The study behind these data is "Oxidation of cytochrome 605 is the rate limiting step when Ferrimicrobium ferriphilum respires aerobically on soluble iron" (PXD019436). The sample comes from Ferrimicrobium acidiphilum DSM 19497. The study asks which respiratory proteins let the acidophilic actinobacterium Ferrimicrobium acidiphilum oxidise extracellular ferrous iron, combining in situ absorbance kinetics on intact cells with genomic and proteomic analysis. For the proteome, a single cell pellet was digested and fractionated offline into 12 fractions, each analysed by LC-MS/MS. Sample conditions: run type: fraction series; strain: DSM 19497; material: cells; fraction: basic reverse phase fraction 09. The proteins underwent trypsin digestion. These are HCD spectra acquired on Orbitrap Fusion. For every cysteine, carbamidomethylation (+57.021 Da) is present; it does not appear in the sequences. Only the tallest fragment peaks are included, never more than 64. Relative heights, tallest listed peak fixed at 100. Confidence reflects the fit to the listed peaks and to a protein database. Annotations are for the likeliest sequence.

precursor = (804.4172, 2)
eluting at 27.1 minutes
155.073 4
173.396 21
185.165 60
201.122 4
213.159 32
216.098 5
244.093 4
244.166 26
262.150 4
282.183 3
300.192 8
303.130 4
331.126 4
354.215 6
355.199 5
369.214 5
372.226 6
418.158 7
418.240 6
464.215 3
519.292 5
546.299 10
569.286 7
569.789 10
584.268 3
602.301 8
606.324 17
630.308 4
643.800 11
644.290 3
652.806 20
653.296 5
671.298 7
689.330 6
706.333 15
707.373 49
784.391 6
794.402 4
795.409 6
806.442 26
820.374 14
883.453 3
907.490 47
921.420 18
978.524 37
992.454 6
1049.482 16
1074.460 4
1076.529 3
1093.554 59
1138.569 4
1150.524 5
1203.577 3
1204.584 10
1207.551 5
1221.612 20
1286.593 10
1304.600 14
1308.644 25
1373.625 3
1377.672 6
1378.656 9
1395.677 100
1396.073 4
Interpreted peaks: y2 +PK 244.17 | y3 +Q 372.23 | y4 +F 519.29 | y5 +S 606.32 | y6 +T 707.37 | y7 +V 806.44 | y8 +T 907.49 | y9 +A 978.52 | y10 +D 1093.55 | y11 +Q 1221.61 | y12 +S 1308.64 | y13 +S 1395.68 | b2 +VI 213.16 | b3 +S 300.19 | b6 +SQD 630.31 | y3-H2O 354.22 | y3-NH3 355.20 | y10-NH3 1076.53 | y11-NH3 1204.58 | y11-H2O 2+ 602.30 | y13-H2O 1377.67 | y13-NH3 1378.66 | y13-H2O 2+ 689.33 | b3-H2O 282.18 | b4-H2O 369.21 | b8-H2O 784.39 | b9-H2O 883.45 | a2 185.17 | precursor-H2O 2+ 795.41 | IS internal 201.12 | SQ internal 216.10 | QD internal 244.09 | SSQ internal 303.13 | SQD internal 331.13 | SSQD internal 418.16 | TSFQ internal 464.22
Putative IDs:
1. VISSQDATVTSFQPK 99%
Modified residues: none | Molecular formula: C70H114N18O25 | Theoretical neutral mass: 1606.8203 Da | Intensity explained: 73% | Bonds covered: 12 of 14 | Species: Ferrimicrobium acidiphilum | Observed mass: 1606.820 Da | Residues the ladder does not order: V1-I2, P14-K15